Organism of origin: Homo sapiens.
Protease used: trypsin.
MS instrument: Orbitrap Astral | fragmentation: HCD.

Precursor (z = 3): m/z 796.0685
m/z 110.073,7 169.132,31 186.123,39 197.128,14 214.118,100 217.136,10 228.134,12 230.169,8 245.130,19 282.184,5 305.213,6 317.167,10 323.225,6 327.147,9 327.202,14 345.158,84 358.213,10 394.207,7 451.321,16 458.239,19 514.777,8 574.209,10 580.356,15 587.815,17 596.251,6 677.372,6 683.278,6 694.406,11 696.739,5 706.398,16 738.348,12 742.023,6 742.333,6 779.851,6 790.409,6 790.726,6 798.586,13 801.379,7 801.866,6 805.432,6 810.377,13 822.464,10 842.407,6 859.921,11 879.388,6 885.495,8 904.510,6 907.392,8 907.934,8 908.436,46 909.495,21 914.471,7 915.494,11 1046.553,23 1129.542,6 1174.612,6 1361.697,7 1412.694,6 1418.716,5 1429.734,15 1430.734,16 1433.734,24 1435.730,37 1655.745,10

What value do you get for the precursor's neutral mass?
Neutral mass = 3 × (m/z − 1.00728) = 2385.184 Da.

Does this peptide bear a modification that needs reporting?
Yep: a TMTpro tag on K20.

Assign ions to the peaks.
| m/z | ion |
|---|---|
| 214.118 | b2 |
| 345.158 | b3 |
| 908.436 | y15 2+ |
| 186.123 | a2 |
| 169.132 | internal PV-CO |
| 1046.553 | y6 |
| 909.495 | y5 |
| 245.130 | internal ML |
| 458.239 | b4 |
| 587.815 | y8 2+ |
| 451.321 | y1 |
| 580.356 | y2 |
| 197.128 | internal PV |
| 810.377 | y13 2+ |
| 738.348 | y11 2+ |
| 694.406 | y3 |
| 859.921 | y14 2+ |
| 217.136 | internal ML-CO |
| 822.464 | y4 |
| 358.213 | internal MLL |
| 317.167 | a3 |
| 327.147 | b3-H2O |
| 514.777 | y6-H2O 2+ |
| 110.073 | H immonium |
| 801.379 | y13-H2O 2+ |
| 790.409 | prec-NH3 3+ |
| 801.866 | y13-NH3 2+ |
| 1174.612 | y8 |
| 805.432 | y4-NH3 |
| 677.372 | y3-NH3 |
| 305.213 | intact tag |

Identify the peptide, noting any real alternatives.
* NVMLLPVGSADDGAHSQNEK[+304.2071] 99%